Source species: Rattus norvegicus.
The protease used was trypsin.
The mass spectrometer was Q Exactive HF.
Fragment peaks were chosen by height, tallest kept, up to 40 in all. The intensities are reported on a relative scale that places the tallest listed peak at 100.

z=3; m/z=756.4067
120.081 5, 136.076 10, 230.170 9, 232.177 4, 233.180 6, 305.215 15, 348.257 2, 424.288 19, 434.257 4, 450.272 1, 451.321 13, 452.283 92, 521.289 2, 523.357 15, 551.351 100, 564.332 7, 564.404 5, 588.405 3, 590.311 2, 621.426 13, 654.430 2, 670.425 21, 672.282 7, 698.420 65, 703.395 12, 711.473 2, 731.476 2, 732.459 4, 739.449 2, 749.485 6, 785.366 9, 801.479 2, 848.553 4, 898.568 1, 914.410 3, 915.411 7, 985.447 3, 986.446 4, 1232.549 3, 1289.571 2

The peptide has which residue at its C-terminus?
K, that is, lysine.

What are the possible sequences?
[+304.2071]-ESC[+47.9847]LEAYTGIVQGLK[+304.2071] [fairly confident, 90%]

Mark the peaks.
136.076 = imm. Y | 305.215 = whole tag | 434.257 = b1 | 451.321 = y1 | 521.289 = b2 | 551.351 = y8-H2O^2 | 564.404 = y2 | 621.426 = y3 | 672.282 = b3 | 731.476 = y4-H2O | 732.459 = y4-NH3 | 749.485 = y4 | 785.366 = b4 | 848.553 = y5 | 914.410 = b5 | 985.447 = b6

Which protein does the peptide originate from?
Importin subunit beta-1 (Kpnb1, P52296), residues 762 to 776.

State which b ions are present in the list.
b1, b2, b3, b4, b5 and b6.